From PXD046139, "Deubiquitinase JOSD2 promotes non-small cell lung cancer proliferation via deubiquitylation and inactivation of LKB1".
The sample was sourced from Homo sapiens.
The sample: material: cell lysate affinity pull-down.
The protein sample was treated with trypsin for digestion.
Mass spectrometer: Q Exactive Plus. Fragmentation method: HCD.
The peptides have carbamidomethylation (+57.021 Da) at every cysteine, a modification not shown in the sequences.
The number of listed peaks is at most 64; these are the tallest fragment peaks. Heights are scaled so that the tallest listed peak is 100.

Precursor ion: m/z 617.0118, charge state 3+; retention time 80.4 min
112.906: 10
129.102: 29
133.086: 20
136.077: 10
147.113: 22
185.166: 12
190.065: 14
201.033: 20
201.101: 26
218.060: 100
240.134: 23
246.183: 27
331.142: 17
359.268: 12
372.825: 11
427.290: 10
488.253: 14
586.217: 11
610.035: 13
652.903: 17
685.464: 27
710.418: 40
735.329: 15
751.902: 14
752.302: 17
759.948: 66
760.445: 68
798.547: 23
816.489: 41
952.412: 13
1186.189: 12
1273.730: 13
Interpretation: GCIVDANLSVLNLVIVK, carrying a sodium ion in place of a proton (+21.982 Da) at an undetermined site [fairly high]
Protein: Small ribosomal subunit protein eS6 (RPS6, P62753)
Location: 99-115
Taxon: Homo sapiens
Peak assignments: 129.102 y1-18, 147.113 y1, 190.065 a2, 218.060 b2, 246.183 y2, 331.142 b3, 359.268 y3, 685.464 y6, 710.418 y13(2+), 752.302 b7, 759.948 y14(2+), 760.445 y14(2+) iso1, 798.547 y7, 816.489 y15(2+), 952.412 b9